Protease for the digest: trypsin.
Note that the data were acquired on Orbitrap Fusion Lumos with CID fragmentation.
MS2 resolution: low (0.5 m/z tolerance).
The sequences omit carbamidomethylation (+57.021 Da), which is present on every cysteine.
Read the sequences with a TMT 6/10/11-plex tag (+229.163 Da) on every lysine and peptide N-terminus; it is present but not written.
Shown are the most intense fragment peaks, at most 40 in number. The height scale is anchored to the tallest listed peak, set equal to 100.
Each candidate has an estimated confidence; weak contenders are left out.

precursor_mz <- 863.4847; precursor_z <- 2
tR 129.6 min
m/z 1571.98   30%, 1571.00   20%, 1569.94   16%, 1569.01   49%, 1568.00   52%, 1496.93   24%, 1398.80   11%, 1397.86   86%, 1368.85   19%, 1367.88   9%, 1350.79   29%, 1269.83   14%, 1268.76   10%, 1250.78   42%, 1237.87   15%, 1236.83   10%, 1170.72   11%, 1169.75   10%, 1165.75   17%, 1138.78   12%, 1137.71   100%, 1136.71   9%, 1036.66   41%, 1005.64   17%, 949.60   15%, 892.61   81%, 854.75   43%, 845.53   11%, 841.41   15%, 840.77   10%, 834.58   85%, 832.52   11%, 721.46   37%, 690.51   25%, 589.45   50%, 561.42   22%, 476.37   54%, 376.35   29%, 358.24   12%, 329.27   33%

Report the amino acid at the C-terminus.
Lysine, symbol K.

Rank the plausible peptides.
VFITSDLCGQK, firm

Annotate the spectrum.
y8 (1137.71); y10 (1397.86); y5 (834.58); b6 (892.61); b2 (476.37); b3 (589.45); precursor-H2O^2 (854.75); y9 (1250.78); y7 (1036.66); y4 (721.46); b1 (329.27); b10 (1350.79); y1 (376.35); b4 (690.51); y3 (561.42); b8 (1165.75); b7 (1005.64); y6 (949.60); y8 isotope (1138.78); y10 isotope (1398.80)

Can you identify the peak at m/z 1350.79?
At m/z 1350.79: b10, corresponding to the first 10 residues (VFITSDLCGQ), charge 1+.

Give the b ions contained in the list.
b1, b2, b3, b4, b6, b7, b8 and b10.

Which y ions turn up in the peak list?
y1, y3, y4, y5, y6, y7, y8, y9 and y10.